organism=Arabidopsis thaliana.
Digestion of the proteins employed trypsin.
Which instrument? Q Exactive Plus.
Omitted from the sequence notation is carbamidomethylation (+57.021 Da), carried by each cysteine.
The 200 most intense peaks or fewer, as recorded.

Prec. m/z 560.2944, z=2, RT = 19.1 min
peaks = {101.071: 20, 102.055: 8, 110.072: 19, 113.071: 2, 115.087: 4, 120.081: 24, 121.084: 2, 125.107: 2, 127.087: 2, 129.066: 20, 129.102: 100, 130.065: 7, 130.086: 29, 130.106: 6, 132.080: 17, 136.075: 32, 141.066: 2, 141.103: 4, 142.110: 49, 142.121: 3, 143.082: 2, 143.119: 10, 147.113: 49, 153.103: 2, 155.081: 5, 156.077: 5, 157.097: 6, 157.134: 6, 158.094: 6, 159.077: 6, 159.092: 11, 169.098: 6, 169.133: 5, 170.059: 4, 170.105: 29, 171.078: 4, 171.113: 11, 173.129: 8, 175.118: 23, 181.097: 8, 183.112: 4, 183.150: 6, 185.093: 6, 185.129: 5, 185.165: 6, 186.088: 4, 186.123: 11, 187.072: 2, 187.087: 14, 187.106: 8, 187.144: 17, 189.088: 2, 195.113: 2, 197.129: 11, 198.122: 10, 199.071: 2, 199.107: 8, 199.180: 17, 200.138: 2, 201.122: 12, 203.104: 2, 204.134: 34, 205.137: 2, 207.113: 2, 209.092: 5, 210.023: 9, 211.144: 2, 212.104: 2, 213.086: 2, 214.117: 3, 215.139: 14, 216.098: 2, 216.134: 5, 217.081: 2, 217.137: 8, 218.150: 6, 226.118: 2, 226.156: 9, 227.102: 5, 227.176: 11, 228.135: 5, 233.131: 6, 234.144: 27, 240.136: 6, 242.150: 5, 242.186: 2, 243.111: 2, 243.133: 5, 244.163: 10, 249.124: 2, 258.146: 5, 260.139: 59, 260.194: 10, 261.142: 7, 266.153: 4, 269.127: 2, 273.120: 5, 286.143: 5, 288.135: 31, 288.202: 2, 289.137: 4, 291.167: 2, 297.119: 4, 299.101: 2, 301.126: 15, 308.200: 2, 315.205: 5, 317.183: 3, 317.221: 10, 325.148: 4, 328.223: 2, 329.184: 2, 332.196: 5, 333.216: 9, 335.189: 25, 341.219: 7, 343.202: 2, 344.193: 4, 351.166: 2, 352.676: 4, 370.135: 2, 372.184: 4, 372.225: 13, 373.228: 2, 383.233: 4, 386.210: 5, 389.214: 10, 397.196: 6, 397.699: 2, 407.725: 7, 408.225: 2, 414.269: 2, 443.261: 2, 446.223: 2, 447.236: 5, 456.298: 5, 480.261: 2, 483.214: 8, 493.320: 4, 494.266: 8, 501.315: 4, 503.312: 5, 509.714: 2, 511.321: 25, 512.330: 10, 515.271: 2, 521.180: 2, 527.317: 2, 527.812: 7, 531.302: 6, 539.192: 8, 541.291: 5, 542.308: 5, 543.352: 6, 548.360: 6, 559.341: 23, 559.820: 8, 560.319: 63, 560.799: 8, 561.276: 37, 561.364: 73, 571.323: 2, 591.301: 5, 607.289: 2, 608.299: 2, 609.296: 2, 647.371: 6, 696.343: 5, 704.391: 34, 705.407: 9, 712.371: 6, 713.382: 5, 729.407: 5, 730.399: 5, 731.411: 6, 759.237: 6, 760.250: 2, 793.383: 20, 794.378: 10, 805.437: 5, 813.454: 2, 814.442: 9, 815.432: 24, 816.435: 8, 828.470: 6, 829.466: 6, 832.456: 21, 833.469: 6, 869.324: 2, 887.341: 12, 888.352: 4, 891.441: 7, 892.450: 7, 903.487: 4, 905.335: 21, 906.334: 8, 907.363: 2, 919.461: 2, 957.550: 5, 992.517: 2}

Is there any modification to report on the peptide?
Negative.

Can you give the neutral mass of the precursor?
Computed: 1118.574 Da. Method: (m/z − 1.00728) × 2.

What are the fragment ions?
147.113 y1 | 234.144 y2 | 333.216 y3 | 503.312 y5 | 647.371 y7 | 704.391 y8 | 832.456 y9 | 288.135 b2 | 129.102 y1-H2O | 130.086 y1-NH3 | 216.134 y2-H2O | 315.205 y3-H2O | 344.193 y8-NH3(2+) | 814.442 y9-H2O | 815.432 y9-NH3 | 407.725 y9-H2O(2+) | 260.139 a2 | 240.136 internal SGL-H2O | 243.111 internal QGG | 258.146 internal SGL | 101.071 imm. Q | 159.092 imm. W | 130.106 y1-H2O M+1 | 261.142 a2 M+1 | 289.137 b2 M+1 | 408.225 y9-H2O(2+) M+1 | 816.435 y9-NH3 M+1

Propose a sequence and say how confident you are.
1. TWQGGSGLVSK (confidence 0.99)

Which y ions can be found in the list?
y1, y2, y3, y5, y7, y8 and y9.

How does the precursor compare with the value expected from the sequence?
Calculated m/z: 560.2933; error: +2.0 ppm.